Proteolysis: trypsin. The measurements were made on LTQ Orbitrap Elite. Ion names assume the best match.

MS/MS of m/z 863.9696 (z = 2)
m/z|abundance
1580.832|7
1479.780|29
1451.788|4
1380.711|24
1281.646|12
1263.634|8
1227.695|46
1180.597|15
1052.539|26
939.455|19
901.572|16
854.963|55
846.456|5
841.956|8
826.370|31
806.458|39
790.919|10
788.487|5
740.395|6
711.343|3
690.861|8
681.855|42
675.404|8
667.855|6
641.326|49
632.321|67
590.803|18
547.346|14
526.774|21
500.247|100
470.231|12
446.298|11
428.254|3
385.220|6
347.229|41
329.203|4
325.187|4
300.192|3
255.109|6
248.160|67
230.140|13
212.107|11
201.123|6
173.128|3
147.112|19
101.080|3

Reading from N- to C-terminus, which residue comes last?
Lysine, i.e. K.

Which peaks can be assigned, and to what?
147.112	y1
248.160	y2
347.229	y3
446.298	y4
547.346	y5
675.404	y6
788.487	y7
901.572	y8
1227.695	y11
806.458	y14++
385.220	b3
500.247	b4
711.343	b6
826.370	b7
939.455	b8
470.231	b8++
1052.539	b9
526.774	b9++
1180.597	b10
590.803	b10++
1281.646	b11
641.326	b11++
1380.711	b12
690.861	b12++
1479.780	b13
740.395	b13++
1580.832	b14
790.919	b14++
255.109	b2-NH3
1263.634	b11-H2O
632.321	b11-H2O++
681.855	b12-H2O++
1451.788	a13
854.963	parent-H2O++
173.128	int. TV-CO
201.123	int. TV
300.192	int. TVV
428.254	int. QTVV

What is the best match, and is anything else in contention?
DRLDPNDLLQTVVTK (confidence 0.99)

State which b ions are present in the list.
b3, b4, b6, b7, b8, b9, b10, b11, b12, b13 and b14.

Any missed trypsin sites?
Cleavage did not occur after R2; the total is 1.

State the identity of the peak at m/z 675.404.
The m/z 675.404 peak is y6, meaning the last 6 residues (QTVVTK), charge 1+.

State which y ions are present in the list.
y1, y2, y3, y4, y5, y6, y7, y8, y11 and y14.